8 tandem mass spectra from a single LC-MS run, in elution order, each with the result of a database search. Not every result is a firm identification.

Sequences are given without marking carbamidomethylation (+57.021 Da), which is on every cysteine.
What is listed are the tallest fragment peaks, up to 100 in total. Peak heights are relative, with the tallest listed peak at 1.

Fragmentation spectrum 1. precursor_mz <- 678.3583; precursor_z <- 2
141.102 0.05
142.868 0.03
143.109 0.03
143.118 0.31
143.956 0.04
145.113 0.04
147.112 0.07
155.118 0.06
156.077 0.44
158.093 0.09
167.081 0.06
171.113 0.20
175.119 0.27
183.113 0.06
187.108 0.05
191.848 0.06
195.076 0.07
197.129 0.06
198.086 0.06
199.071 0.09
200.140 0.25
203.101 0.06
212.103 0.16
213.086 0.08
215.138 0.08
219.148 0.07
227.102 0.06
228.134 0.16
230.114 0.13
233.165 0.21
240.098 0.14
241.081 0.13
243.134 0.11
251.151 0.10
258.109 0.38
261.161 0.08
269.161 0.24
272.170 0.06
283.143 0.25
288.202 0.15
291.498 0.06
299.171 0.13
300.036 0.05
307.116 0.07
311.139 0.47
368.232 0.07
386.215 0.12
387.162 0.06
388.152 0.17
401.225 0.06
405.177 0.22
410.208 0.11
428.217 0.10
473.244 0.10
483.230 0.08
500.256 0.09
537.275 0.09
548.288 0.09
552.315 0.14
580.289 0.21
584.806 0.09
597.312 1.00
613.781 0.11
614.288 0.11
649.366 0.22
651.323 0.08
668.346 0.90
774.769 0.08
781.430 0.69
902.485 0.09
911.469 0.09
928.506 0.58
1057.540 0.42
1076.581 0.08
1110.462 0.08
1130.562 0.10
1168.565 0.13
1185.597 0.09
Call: AVQEFIAPNGPGR [very high]
Elemental formula: C60H94N18O18
Precursor error: +2.0 ppm
Source protein: Carnitine O-acetyltransferase, mitochondrial (MMYC01_200103, A0A150ASS9)
Species: Madurella mycetomatis
Neutral mass: 1354.702 Da
Fragment assignments: a2 at 143.118 | y1-NH3 at 158.093 | b2 at 171.113 | y1 at 175.119 | VQ-CO internal at 200.140 | PN internal at 212.103 | VQ internal at 228.134 | QE-CO internal at 230.114 | FI-CO internal at 233.165 | QE-H2O internal at 240.098 | QE internal at 258.109 | FI internal at 261.161 | b3 at 299.171 | y4 at 386.215 | QEF internal at 405.177 | b4-H2O at 410.208 | b4 at 428.217 | y5-NH3 at 483.230 | y5 at 500.256 | y6-NH3 at 580.289 | y6 at 597.312 | y7-NH3 at 651.323 | y7 at 668.346 | y8 at 781.430 | y9-NH3 at 911.469 | y9 at 928.506 | y10 at 1057.540 | y11-NH3 at 1168.565 | y11 at 1185.597

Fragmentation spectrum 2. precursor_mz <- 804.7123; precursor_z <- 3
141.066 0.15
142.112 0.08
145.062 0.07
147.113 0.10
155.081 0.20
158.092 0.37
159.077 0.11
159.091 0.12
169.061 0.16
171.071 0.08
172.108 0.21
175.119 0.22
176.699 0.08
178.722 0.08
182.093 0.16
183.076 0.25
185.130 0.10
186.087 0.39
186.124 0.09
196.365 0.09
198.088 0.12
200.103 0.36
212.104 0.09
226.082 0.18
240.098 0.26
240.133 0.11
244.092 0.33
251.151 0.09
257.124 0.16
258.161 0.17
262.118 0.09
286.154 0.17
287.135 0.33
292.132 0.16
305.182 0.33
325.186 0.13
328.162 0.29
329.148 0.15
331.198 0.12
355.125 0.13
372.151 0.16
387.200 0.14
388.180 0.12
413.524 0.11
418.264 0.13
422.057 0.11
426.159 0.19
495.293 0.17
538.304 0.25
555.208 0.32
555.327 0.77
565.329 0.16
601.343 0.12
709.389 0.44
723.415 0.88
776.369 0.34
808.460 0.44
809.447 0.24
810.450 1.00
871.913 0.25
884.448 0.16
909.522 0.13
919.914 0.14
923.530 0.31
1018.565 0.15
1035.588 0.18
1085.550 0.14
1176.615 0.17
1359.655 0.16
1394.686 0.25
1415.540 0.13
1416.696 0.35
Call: NAADGLEMTDYGNHLSPAPPVSR [high]
Elemental formula: C102H158N30O36S
Precursor error: -1.0 ppm
Source protein: Rhodopsin domain-containing protein (MMYC01_203806, A0A175W8E0)
Species: Madurella mycetomatis
Neutral mass: 2411.115 Da
Fragment assignments: a2 at 158.092 | b2-NH3 at 169.061 | y3-H2O++ at 172.108 | y1 at 175.119 | b2 at 186.087 | b3-NH3 at 240.098 | ADG internal at 244.092 | b3 at 257.124 | b4-NH3 at 355.125 | b4 at 372.151 | y5-NH3 at 538.304 | y5 at 555.327 | y7 at 723.415 | y8 at 810.450 | y9 at 923.530

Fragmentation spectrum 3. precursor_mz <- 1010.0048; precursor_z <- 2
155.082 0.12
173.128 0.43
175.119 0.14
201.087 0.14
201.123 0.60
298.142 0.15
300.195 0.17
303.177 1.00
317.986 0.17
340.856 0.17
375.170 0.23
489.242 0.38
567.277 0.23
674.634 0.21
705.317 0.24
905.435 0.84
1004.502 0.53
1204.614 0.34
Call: SLVTDNGQTVVSLTDADQR [very high]
Elemental formula: C82H139N25O34
Precursor error: +1.7 ppm
Source protein: Ribosome assembly protein SQT1 (MMYC01_201294, A0A175WEV3)
Species: Madurella mycetomatis
Neutral mass: 2017.995 Da
Fragment assignments: a2 at 173.128 | y1 at 175.119 | b2 at 201.123 | b3 at 300.195 | y2 at 303.177 | y4 at 489.242 | y6 at 705.317 | y8 at 905.435 | y9 at 1004.502 | y11 at 1204.614

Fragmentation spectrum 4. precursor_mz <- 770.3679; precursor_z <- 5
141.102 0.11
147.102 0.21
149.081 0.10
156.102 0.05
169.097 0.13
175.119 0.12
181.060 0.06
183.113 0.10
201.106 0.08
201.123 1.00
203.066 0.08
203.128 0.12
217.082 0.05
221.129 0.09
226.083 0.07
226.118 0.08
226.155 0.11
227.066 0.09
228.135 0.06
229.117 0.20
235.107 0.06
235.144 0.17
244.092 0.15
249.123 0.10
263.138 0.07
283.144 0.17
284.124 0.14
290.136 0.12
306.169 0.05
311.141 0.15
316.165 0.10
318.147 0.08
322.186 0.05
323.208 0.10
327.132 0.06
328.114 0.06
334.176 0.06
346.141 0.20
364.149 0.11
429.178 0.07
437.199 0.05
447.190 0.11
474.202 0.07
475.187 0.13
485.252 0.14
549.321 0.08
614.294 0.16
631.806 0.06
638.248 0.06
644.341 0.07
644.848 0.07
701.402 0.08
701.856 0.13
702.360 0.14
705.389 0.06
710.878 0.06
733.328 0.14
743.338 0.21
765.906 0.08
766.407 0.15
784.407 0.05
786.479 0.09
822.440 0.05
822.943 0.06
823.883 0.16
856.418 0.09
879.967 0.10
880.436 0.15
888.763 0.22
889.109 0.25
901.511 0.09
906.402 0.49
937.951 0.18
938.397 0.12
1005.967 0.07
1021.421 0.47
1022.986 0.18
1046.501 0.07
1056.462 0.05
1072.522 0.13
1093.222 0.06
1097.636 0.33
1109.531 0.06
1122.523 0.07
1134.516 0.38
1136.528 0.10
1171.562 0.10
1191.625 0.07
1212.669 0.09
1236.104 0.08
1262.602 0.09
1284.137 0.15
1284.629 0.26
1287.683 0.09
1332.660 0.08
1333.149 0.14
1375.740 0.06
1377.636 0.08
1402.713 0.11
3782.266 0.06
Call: DLQDTFYVSDPPKVNRPGPASADDKLDYEEYFR [high]
Elemental formula: C172H251N43O58
Precursor error: +0.5 ppm
Source protein: Phenylalanine--tRNA ligase alpha subunit (MMYC01_207074, A0A175VVS0)
Species: Madurella mycetomatis
Neutral mass: 3846.803 Da
Fragment assignments: y1 at 175.119 | a2 at 201.123 | GPA internal at 226.118 | b2 at 229.117 | y2 at 322.186 | PPK internal at 323.208 | DTF-H2O internal at 346.141 | DTF internal at 364.149 | y3 at 485.252 | y4 at 614.294 | y9++ at 631.806 | y5 at 743.338 | y22+++ at 856.418 | y23+++ at 888.763 | y6 at 906.402 | y7 at 1021.421 | y8 at 1134.516 | y20++ at 1171.562 | b23++ at 1236.104 | y9 at 1262.602 | y22++ at 1284.137 | b24-H2O++ at 1284.629 | y23++ at 1332.660 | y10 at 1377.636

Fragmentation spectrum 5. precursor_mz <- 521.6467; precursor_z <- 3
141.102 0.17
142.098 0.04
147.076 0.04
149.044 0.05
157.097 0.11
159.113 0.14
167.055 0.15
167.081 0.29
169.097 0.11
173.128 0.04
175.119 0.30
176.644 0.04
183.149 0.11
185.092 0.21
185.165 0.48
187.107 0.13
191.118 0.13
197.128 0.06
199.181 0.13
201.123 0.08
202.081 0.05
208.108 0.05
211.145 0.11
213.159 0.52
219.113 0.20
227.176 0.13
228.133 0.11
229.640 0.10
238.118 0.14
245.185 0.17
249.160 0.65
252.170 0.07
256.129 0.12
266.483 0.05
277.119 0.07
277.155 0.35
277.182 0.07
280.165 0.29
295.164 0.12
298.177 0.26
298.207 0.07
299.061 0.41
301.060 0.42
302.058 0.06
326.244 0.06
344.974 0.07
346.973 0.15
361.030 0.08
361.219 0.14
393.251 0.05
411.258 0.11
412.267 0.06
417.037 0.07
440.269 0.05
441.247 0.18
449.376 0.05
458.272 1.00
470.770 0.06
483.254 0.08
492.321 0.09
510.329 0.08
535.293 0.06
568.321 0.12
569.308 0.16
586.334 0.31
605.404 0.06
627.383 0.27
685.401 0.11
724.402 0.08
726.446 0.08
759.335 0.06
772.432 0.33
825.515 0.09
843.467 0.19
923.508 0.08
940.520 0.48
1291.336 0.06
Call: IVLPSLPASVQPSVR [very high]
Elemental formula: C71H123N19O20
Precursor error: -0.6 ppm
Source protein: Squalene monooxygenase (MMYC01_203602, A0A175W9A7)
Species: Madurella mycetomatis
Neutral mass: 1561.918 Da
Fragment assignments: y1 at 175.119 | a2 at 185.165 | b2 at 213.159 | y4++ at 229.640 | PAS-H2O internal at 238.118 | PAS internal at 256.129 | LPS-H2O internal at 280.165 | LPS internal at 298.177 | b3 at 326.244 | y3 at 361.219 | LPSL internal at 411.258 | y4-NH3 at 441.247 | y4 at 458.272 | PASVQ internal at 483.254 | b5-H2O at 492.321 | b5 at 510.329 | y5-H2O at 568.321 | y5-NH3 at 569.308 | y5 at 586.334 | b6-H2O at 605.404 | y6 at 685.401 | y7 at 772.432 | y8 at 843.467 | y9 at 940.520

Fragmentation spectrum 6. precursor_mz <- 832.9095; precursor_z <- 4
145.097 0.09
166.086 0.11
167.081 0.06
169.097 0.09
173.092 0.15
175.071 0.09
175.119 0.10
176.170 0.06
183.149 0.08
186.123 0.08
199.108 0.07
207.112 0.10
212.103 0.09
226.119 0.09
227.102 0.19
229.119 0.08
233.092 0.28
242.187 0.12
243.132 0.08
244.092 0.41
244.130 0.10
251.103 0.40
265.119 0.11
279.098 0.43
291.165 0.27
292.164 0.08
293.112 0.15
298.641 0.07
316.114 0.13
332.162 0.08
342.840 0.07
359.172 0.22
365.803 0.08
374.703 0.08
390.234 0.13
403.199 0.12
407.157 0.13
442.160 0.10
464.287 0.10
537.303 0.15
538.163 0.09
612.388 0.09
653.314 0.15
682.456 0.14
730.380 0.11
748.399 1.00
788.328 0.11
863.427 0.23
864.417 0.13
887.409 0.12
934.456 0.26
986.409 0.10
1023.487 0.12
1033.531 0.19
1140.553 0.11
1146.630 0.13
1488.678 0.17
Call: YDYENVDSDGADKVVGVLKDLVADPNFVGSK [high]
Elemental formula: C147H226N36O52
Precursor error: -1.7 ppm
Source protein: Phosphoglucomutase (MMYC01_201045, A0A175WD44)
Species: Madurella mycetomatis
Neutral mass: 3327.609 Da
Fragment assignments: PN internal at 212.103 | DL internal at 229.119 | LK internal at 242.187 | EN internal at 244.092 | DK internal at 244.130 | a2 at 251.103 | YE-CO internal at 265.119 | b2 at 279.098 | y3 at 291.165 | YE internal at 293.112 | PNF internal at 359.172 | y7++ at 374.703 | y4 at 390.234 | YEN internal at 407.157 | b3 at 442.160 | y5 at 537.303 | y7 at 748.399 | y8 at 863.427 | y9 at 934.456 | y10 at 1033.531

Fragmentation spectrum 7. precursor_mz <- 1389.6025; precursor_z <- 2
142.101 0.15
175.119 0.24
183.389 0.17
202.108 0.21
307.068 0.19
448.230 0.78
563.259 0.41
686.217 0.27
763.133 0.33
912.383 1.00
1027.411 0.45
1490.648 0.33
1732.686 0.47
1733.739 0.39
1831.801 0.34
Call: SGDECTVALLDQWYLDYGEDSWR [low]
Neutral mass: 2777.190 Da
Fragment assignments: y1 at 175.119 | y3 at 448.230 | y4 at 563.259 | y7 at 912.383 | y8 at 1027.411

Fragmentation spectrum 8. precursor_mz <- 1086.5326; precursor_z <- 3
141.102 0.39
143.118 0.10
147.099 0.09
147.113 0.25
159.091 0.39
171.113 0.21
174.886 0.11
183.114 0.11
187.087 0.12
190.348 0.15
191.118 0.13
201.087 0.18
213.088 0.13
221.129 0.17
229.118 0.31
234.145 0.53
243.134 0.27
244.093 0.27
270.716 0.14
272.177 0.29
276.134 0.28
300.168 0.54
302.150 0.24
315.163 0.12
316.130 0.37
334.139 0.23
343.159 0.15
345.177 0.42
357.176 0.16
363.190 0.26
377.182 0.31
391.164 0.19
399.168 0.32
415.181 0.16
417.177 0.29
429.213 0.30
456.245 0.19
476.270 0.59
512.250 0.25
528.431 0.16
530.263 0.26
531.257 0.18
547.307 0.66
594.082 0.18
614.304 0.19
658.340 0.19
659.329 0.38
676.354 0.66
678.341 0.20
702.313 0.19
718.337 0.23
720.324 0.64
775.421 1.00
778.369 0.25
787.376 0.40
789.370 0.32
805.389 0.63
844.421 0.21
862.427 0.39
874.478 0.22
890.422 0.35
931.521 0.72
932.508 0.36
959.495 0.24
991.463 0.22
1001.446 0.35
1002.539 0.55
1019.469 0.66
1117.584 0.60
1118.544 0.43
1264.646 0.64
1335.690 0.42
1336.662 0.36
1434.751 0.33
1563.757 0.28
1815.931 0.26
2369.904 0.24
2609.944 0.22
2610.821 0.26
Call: IWETFQPGFTTTDGLEVAFDAGVVEALESK [very high]
Elemental formula: C149H221N33O49
Precursor error: -1.7 ppm
Source protein: tRNA-aminoacylation cofactor ARC1 (MMYC01_207337, A0A175VWC7)
Species: Madurella mycetomatis
Neutral mass: 3256.576 Da
Fragment assignments: GL-CO internal at 143.118 | y1 at 147.113 | imm. W at 159.091 | GL internal at 171.113 | EA internal at 201.087 | EV internal at 229.118 | y2 at 234.145 | LE internal at 243.134 | DAG internal at 244.093 | a2 at 272.177 | FQ internal at 276.134 | b2 at 300.168 | PGF internal at 302.150 | WE internal at 316.130 | AFD internal at 334.139 | DAGV internal at 343.159 | y3-H2O at 345.177 | y3 at 363.190 | TFQ internal at 377.182 | FDAG internal at 391.164 | WET-H2O internal at 399.168 | DGLE internal at 415.181 | WET internal at 417.177 | b3 at 429.213 | y4 at 476.270 | b4-H2O at 512.250 | b4 at 530.263 | y5 at 547.307 | y6-H2O at 658.340 | b5-H2O at 659.329 | y6 at 676.354 | y7 at 775.421 | b6-H2O at 787.376 | b6 at 805.389 | y8 at 874.478 | y9 at 931.521 | y10 at 1002.539 | y11 at 1117.584 | y12 at 1264.646 | y13 at 1335.690 | y14 at 1434.751 | y29-H2O++ at 1563.757

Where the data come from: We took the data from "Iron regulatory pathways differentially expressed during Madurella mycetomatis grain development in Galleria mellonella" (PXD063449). The sample originates from Madurella mycetomatis. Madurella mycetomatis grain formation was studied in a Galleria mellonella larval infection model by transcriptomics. Recorded for this sample: strain: MM55; material: mycelia; treatment: iron limitation; time: 7 days; medium: iron-deplete yeast nitrogen base with glucose and glutamine, pH 6.5; extract: SDS lysate, FASP tryptic digest. Peptides were produced with trypsin as the protease. Measured on Q Exactive (HCD).